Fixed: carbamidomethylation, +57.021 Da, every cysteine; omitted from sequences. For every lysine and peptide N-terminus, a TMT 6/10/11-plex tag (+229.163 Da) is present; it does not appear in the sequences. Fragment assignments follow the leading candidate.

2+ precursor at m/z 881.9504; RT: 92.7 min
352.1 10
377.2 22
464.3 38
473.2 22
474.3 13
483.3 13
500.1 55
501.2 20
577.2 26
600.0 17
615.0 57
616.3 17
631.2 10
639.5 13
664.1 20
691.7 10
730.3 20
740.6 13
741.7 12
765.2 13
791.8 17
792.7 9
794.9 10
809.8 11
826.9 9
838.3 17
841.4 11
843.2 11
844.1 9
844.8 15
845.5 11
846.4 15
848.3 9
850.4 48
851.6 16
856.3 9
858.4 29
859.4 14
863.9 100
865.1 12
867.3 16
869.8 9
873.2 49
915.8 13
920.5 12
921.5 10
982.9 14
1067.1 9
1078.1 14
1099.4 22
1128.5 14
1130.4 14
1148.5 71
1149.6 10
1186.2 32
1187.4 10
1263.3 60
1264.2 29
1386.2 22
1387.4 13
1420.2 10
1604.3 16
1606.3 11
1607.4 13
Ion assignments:
500.1  y(4)
615.0  y(5)
730.3  y(6)
843.2  y(7)
1099.4  y(10)
1186.2  y(11)
377.2  b(1)
464.3  b(2)
577.2  b(3)
664.1  b(4)
920.5  b(7)
1148.5  b(9)
1263.3  b(10)
1130.4  b(9)-H2O
873.2  precursor-H2O++
501.2  y(4) iso1
1149.6  b(9) iso1
1187.4  y(11) iso1
1264.2  b(10) iso1
Match: FSLSGAQIDDNNPR (0.99)
Monoisotopic mass: 1761.8849 Da
Error: +0.8 ppm
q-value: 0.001
Measured neutral mass: 1761.886 Da
Peptide ends: one end was not made by the enzyme

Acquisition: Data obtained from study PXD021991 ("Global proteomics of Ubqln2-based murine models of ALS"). Species listed for the study: Homo sapiens and Mus musculus. Sample conditions: material: hippocampus; tmt channels: Ubqln2 knockout and wild type littermates mixed; method: TMT10-plex SPS-MS3, Orbitrap Fusion; fraction: 8. The protease used was trypsin. Spectra were acquired by CID fragmentation. Fragment tolerance: 0.5 m/z.